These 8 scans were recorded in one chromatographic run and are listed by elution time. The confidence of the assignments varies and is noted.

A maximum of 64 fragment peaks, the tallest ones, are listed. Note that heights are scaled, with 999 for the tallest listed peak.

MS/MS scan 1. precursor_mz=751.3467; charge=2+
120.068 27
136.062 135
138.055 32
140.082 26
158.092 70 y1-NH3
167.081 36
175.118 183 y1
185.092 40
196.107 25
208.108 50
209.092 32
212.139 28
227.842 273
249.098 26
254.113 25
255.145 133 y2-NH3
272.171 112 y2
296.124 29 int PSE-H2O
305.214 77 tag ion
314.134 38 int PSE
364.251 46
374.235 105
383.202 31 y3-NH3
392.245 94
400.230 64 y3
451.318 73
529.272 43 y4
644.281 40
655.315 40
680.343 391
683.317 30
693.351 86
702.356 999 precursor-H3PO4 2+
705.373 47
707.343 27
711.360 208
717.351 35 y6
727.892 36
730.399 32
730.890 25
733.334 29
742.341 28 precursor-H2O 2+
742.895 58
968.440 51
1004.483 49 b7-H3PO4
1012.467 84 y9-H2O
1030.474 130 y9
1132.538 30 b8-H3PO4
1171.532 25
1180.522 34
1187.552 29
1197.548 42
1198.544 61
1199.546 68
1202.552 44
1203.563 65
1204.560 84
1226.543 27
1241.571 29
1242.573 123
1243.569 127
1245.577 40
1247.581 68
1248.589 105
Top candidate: (tmtpro)-S(ph)PSETSEQPR, probability 70%; else (tmtpro)-SPSETS(ph)EQPR, probability 15%; else (tmtpro)-SPS(ph)ETSEQPR, probability 5%; else (tmtpro)-SPSET(ph)SEQPR, probability 5%
The peaks do not settle the modification site.

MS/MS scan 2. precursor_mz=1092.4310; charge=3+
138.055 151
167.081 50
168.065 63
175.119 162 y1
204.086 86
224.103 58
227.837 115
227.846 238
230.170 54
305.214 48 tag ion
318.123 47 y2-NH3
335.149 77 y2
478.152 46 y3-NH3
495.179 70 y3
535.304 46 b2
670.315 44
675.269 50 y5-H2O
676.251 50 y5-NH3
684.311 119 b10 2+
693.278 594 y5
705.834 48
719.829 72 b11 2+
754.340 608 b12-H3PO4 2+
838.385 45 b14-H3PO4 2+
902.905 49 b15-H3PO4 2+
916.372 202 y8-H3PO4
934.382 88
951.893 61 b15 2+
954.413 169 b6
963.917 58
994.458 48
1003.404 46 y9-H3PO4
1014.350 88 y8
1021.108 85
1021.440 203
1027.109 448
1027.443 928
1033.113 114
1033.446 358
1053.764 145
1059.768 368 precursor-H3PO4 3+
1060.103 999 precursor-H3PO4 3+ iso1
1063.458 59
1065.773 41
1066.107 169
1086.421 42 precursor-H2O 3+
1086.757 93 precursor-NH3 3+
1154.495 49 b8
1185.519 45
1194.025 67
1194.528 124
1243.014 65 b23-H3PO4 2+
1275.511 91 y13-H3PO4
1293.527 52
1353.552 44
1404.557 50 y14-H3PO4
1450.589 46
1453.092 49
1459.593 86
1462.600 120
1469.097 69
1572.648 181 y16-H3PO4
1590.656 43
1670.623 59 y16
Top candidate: (tmtpro)-TESGC(cam)DAEGRAS(ph)PAEGSAGSPGS(ph)PTC(cam)C(cam)R, probability 90%; else (tmtpro)-TESGC(cam)DAEGRAS(ph)PAEGSAGS(ph)PGSPTC(cam)C(cam)R, probability 10%
The peaks do not settle the modification site.

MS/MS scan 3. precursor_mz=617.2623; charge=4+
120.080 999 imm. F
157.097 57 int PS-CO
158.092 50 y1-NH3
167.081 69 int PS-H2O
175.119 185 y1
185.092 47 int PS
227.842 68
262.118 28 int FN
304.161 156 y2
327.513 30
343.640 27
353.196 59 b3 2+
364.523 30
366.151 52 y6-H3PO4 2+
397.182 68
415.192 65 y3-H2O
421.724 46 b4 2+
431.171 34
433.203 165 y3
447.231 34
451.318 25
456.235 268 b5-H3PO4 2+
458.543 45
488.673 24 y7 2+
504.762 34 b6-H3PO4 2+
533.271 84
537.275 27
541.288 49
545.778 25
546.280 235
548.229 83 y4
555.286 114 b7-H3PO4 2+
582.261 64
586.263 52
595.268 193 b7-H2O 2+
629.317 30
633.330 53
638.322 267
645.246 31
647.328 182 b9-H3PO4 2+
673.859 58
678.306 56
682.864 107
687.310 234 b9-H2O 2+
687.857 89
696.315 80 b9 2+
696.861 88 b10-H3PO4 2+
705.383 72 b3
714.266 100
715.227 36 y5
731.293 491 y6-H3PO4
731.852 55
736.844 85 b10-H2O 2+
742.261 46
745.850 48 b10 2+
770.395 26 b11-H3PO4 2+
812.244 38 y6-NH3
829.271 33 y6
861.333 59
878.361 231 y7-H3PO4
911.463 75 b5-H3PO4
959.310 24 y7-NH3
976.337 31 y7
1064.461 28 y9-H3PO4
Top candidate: (tmtpro)-ERDHS(ph)PTPSVFNS(ph)DEER, probability 98%

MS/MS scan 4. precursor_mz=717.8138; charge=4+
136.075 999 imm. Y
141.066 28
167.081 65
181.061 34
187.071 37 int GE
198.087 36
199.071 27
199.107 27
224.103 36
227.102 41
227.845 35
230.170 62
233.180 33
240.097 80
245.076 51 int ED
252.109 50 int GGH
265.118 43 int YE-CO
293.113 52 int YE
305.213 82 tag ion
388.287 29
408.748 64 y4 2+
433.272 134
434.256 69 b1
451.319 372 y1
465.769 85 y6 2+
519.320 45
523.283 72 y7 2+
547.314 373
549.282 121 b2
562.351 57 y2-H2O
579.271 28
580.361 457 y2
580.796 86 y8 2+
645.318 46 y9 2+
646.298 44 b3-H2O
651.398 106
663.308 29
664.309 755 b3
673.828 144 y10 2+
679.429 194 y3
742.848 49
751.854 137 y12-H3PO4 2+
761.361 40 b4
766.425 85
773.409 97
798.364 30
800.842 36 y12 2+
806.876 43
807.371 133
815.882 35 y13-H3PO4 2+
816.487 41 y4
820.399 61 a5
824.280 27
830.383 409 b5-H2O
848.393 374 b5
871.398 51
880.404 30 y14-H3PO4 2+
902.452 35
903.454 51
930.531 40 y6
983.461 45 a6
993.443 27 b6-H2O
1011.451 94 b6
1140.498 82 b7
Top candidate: (tmtpro)-EDDPSYEQSS(ph)GEDDGGHVEK(tmtpro), probability 50%; else (tmtpro)-EDDPSYEQS(ph)SGEDDGGHVEK(tmtpro), probability 50%
The peaks do not settle the modification site.

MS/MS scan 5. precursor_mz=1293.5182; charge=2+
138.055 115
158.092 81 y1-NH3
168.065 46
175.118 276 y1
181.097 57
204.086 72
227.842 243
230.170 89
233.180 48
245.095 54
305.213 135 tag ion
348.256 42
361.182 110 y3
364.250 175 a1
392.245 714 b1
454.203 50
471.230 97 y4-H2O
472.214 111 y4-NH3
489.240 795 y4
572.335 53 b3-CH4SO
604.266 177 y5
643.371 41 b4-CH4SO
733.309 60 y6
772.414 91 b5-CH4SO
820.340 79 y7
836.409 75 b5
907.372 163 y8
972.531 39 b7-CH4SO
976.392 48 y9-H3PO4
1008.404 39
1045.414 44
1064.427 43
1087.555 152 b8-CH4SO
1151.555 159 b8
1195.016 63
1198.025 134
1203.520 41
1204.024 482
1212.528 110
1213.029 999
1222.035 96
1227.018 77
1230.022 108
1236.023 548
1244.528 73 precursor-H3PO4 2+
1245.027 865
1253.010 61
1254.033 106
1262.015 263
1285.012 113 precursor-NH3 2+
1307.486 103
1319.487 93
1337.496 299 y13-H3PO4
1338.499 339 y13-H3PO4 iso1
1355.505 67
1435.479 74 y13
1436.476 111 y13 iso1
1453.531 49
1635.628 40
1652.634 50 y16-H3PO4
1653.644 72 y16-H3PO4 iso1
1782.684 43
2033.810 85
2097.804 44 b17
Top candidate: (tmtpro)-SPM(ox)AESLDGGC(cam)SS(ph)SSEDQGER, probability 85%; else (tmtpro)-SPM(ox)AESLDGGC(cam)S(ph)SSSEDQGER, probability 10%
The peaks do not settle the modification site.

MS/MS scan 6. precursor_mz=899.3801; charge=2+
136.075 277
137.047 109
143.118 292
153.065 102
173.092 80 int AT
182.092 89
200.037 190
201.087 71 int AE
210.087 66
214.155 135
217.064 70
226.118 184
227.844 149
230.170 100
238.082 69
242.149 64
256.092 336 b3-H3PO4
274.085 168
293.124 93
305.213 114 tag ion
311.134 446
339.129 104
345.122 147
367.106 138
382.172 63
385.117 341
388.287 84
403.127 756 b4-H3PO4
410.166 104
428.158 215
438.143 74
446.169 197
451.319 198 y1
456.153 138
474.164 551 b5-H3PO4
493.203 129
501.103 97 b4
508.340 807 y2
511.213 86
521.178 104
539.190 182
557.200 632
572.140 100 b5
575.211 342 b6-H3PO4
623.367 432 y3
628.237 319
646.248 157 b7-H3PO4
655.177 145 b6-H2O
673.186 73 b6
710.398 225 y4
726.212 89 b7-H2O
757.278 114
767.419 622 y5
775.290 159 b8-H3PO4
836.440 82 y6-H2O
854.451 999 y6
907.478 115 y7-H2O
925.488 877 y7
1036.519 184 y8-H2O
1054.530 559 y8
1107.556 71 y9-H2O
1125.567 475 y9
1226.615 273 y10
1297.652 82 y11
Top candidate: (ac)-SGS(ph)M(ox)ATAEASGSDGK(tmtpro), probability 80%; else (ac)-S(ph)GSM(ox)ATAEASGSDGK(tmtpro), probability 20%
The peaks do not settle the modification site.

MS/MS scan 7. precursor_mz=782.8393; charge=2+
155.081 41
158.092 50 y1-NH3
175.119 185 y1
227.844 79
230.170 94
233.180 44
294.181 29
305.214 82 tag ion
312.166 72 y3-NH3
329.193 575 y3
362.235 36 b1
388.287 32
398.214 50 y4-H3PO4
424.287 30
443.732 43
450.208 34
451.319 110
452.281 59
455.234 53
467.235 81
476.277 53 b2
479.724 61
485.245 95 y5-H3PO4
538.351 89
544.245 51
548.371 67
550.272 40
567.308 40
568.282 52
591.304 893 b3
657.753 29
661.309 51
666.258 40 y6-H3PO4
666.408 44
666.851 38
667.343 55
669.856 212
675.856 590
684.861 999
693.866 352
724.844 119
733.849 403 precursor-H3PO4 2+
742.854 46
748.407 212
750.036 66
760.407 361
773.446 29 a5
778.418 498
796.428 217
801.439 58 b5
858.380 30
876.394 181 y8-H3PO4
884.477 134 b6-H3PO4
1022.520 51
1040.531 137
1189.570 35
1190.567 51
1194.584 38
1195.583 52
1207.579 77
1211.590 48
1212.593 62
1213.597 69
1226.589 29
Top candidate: (tmtpro)-GNDPLT(ph)SS(ph)PGR, probability 95%

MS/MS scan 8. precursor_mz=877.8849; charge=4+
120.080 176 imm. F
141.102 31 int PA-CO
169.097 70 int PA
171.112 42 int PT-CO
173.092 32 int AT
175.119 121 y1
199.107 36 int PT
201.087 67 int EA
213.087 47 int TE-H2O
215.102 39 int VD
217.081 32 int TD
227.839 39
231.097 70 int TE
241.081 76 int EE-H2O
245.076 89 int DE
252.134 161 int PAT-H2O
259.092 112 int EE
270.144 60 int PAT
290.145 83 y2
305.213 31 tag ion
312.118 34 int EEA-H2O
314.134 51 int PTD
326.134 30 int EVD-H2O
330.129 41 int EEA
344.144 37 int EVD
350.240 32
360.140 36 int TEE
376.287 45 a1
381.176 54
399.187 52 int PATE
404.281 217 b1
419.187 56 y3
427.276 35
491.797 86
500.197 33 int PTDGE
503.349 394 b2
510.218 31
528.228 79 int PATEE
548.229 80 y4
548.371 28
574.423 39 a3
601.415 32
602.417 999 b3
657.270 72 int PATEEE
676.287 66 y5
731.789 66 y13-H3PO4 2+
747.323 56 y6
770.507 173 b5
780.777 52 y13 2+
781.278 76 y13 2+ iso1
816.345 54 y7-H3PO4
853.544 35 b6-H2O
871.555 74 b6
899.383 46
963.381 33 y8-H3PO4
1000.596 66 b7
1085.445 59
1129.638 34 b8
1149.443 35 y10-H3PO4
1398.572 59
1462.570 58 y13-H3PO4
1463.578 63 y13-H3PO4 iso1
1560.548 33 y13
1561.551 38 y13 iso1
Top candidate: (tmtpro)-VVVPATEEEAEVDEFPTDGEM(ox)S(ph)AQEEDR, probability 98%

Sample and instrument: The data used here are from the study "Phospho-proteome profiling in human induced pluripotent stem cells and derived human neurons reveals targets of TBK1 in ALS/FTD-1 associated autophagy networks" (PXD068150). Sample source (organism): Homo sapiens. Cell pellets lysed in guanidine HCl, reduced, alkylated, LysC/trypsin digested, TMTpro 18-plex labelled and pooled; TiO2 phosphopeptide enrichment with flow-through kept; high-pH reversed-phase fractionation; Orbitrap LC-MS/MS with HCD MS2. The sample: method: TMTpro 18-plex, Orbitrap HCD MS2. The peptides come from proteins digested with trypsin. The fragments were produced by HCD.